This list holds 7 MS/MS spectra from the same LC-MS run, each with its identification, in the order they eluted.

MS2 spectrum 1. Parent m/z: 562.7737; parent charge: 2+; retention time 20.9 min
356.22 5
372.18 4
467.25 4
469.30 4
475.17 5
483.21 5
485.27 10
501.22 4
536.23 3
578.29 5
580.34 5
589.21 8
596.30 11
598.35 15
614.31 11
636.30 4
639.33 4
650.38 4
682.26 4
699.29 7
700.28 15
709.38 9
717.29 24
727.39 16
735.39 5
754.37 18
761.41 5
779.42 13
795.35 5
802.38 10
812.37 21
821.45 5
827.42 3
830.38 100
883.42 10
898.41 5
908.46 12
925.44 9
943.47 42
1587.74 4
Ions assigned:
y5 650.38
y6 +E 779.42
y7 +E 908.46
b4 475.17
b5 +N 589.21
b6 +K 717.29
b7 +L 830.38
b8 +I 943.47
y6-18 761.41
b6-18 699.29
b6-17 700.28
b7-18 812.37
b8-18 925.44
a7 802.38
internal-ENK 372.18
internal-ENKL 485.27
internal-EENK 501.22
First choice: DTEENKLIY [99%]
Protein: ADP-ribosylation factor-like protein 2-binding protein (ARL2BP, Q9Y2Y0) | Neutral mass: 1123.533 Da

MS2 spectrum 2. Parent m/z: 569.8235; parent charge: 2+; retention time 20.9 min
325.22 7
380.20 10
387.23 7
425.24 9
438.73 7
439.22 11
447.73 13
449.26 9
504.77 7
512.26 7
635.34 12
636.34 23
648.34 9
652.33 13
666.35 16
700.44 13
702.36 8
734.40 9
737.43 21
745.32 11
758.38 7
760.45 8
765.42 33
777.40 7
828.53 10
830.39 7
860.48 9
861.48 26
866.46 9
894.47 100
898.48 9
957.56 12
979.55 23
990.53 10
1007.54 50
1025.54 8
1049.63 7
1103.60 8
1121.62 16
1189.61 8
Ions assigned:
y9 1025.54
b3 +IEH 380.20
b6 +SKA 666.35
b7 +V 765.42
b8 +E 894.47
b8^2 447.73
b9 +I 1007.54
y9-17^2 504.77
b6-18 648.34
b8-18^2 438.73
b8-17^2 439.22
b9-17 990.53
a7 737.43
a8 866.46
a9 979.55
First choice: IEHSKAVEIL [99%]
Protein: PDZ domain-containing protein 11 (PDZD11, Q5EBL8) | Neutral mass: 1137.632 Da
Likely also present: KLYVPVKEY (2+, m/z 569.82): b6 700.44, y6 734.40, b7 828.53, b8 957.56

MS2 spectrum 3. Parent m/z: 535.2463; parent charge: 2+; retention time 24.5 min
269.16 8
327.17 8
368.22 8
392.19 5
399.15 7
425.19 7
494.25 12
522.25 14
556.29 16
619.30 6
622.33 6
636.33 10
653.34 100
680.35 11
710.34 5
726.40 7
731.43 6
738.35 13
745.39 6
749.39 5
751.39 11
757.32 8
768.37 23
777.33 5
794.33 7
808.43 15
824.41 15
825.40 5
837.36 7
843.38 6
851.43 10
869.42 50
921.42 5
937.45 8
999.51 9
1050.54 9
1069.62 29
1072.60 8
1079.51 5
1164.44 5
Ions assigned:
y2 +HL 269.16
y3 +V 368.22
y5 +GM 556.29
y6 +P 653.34
y6^2 327.17
y7 +D 768.37
y8 +T 869.42
y8-18 851.43
b4-18 399.15
internal-GMVH 425.19
internal-PGMVH 522.25
First choice: AETDPGMVHL [99%]
Protein: CCR4-NOT transcription complex subunit 2 (CNOT2, Q9NZN8) | Neutral mass: 1068.478 Da

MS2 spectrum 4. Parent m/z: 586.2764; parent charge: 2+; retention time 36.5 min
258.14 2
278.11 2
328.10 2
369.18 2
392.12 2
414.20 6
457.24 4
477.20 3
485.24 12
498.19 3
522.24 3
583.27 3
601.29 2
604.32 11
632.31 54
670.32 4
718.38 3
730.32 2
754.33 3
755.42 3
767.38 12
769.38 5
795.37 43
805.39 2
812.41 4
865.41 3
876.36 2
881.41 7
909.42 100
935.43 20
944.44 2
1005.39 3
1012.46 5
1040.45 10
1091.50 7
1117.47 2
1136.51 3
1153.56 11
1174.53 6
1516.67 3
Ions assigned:
b3 +REQ 414.20
b4 +A 485.24
b5 +F 632.31
b6 +Y 795.37
b7 +N 909.42
b8 +M 1040.45
y4-18 522.24
a4 457.24
a5 604.32
a6 767.38
a7 881.41
a8 1012.46
internal-YN 278.11
First choice: REQAFYNML [99%]
Protein: Rho family-interacting cell polarization regulator 1 (RIPOR1, Q6ZS17) | Neutral mass: 1170.538 Da

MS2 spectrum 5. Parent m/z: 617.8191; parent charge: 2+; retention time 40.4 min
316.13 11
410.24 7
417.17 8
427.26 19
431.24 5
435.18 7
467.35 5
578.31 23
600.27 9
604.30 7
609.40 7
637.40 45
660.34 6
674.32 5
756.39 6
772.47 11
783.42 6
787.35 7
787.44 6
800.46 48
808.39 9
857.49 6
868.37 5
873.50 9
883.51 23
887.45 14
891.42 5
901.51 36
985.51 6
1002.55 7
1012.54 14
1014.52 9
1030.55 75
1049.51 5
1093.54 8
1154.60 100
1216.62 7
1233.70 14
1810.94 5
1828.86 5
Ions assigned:
y3 +TEW 435.18
y6 +PLY 808.39
b4 427.26
b6 +PL 637.40
b7 +Y 800.46
b8 +T 901.51
b9 +E 1030.55
y2-18 316.13
y3-18 417.17
b4-17 410.24
b7-17 783.42
b8-18 883.51
b9-18 1012.54
a6 609.40
a7 772.47
a8 873.50
a9 1002.55
internal-PLYTE 604.30
First choice: KLANPLYTEW [99%]
Neutral mass: 1233.624 Da

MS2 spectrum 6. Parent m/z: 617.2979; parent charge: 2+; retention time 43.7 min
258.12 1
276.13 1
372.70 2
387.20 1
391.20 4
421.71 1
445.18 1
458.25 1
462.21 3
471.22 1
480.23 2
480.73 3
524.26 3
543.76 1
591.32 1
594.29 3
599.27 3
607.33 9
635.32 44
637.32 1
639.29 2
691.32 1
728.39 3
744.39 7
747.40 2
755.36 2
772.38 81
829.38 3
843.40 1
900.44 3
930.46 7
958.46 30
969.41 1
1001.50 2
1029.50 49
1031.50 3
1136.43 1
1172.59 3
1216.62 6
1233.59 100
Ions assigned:
y2 +AW 276.13
y3 +W 462.21
y4 +H 599.27
y6 +PF 843.40
b3 +RAY 391.20
b5 +PF 635.32
b6 +H 772.38
b7 +W 958.46
b8 +A 1029.50
y2-18 258.12
b4-17 471.22
b6-17 755.36
a5 607.33
a6 744.39
a7 930.46
a8 1001.50
precursor 1233.59
internal-PFHWA 639.29
First choice: RAYPFHWAW [99%]
Protein: Phosphatidylinositol 4-kinase type 2-beta (PI4K2B, Q8TCG2) | Neutral mass: 1232.581 Da

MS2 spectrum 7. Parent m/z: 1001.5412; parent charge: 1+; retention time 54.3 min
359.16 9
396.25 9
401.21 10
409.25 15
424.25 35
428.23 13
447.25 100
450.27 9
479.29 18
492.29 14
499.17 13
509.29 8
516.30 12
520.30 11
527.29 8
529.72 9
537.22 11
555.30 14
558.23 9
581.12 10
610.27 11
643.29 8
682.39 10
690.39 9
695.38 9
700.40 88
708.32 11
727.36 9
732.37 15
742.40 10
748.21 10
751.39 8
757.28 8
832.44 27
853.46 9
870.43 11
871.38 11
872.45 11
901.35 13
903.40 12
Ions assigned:
y4 447.25
y7 +PGV 700.40
b6 555.30
b9 +PAF 870.43
First choice: VAMPGVPAFL [90%]
Protein: Large proline-rich protein BAG6 (BAG6, P46379) | Neutral mass: 1000.534 Da

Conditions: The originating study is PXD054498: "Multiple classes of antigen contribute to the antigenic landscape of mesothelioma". Sample source (organism): Homo sapiens. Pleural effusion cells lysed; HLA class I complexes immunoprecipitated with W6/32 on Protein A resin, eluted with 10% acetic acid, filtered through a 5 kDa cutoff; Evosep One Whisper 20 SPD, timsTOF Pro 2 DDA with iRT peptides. No protease digestion was performed before the peptides were measured. The measurements were made on Bruker Daltonics timsTOF series.